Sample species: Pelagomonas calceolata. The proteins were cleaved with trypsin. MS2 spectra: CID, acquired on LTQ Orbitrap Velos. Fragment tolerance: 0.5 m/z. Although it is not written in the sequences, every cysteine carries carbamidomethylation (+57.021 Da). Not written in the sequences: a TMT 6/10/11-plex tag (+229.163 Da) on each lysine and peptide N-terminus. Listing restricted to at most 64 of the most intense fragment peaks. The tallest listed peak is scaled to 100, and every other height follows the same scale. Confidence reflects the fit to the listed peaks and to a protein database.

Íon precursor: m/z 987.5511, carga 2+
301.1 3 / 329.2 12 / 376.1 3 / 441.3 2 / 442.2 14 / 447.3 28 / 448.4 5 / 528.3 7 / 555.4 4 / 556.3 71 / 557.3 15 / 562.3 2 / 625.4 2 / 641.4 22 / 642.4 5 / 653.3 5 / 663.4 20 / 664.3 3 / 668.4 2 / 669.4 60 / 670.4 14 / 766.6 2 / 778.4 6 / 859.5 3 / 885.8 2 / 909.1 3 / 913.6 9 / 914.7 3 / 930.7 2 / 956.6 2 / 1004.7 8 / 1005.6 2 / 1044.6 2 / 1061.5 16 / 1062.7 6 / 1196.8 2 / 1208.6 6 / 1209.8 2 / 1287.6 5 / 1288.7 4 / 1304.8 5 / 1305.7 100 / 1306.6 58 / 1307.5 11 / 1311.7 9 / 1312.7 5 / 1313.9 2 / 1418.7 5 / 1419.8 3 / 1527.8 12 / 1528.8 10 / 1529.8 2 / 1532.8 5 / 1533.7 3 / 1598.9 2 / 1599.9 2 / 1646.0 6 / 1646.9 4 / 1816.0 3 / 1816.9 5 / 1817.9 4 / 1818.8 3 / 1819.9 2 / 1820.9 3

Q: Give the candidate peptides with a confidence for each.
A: VLNIPFGPEDTDAK
Certainty: almost certain, 99%

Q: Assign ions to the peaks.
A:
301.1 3 [a1] / 329.2 12 [b1] / 376.1 3 [y1] / 441.3 2 [none] / 442.2 14 [b2] / 447.3 28 [y2] / 448.4 5 [y2 isotope] / 528.3 7 [a3] / 555.4 4 [none] / 556.3 71 [b3] / 557.3 15 [b3 isotope] / 562.3 2 [y3] / 625.4 2 [none] / 641.4 22 [a4] / 642.4 5 [none] / 653.3 5 [y10 2+] / 663.4 20 [y4] / 664.3 3 [y4 isotope] / 668.4 2 [none] / 669.4 60 [b4] / 670.4 14 [b4 isotope] / 766.6 2 [b5] / 778.4 6 [y5] / 859.5 3 [none] / 885.8 2 [none] / 909.1 3 [none] / 913.6 9 [b6] / 914.7 3 [b6 isotope] / 930.7 2 [none] / 956.6 2 [none] / 1004.7 8 [none] / 1005.6 2 [none] / 1044.6 2 [none] / 1061.5 16 [y8] / 1062.7 6 [y8 isotope] / 1196.8 2 [b9] / 1208.6 6 [y9] / 1209.8 2 [y9 isotope] / 1287.6 5 [y10-H2O] / 1288.7 4 [none] / 1304.8 5 [none] / 1305.7 100 [y10] / 1306.6 58 [y10 isotope] / 1307.5 11 [none] / 1311.7 9 [b10] / 1312.7 5 [b10 isotope] / 1313.9 2 [none] / 1418.7 5 [y11] / 1419.8 3 [y11 isotope] / 1527.8 12 [b12] / 1528.8 10 [b12 isotope] / 1529.8 2 [none] / 1532.8 5 [y12] / 1533.7 3 [y12 isotope] / 1598.9 2 [b13] / 1599.9 2 [b13 isotope] / 1646.0 6 [y13] / 1646.9 4 [y13 isotope] / 1816.0 3 [none] / 1816.9 5 [none] / 1817.9 4 [none] / 1818.8 3 [none] / 1819.9 2 [none] / 1820.9 3 [none]

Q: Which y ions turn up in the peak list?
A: y1, y2, y3, y4, y5, y8, y9, y10, y11, y12 and y13.

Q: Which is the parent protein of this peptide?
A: Uncharacterized protein (PECAL_5P20630, A0A8J2X2D1), residues 219 to 232; the same sequence is also encoded elsewhere (other genes: 2).

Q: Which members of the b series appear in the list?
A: b1, b2, b3, b4, b5, b6, b9, b10, b12 and b13.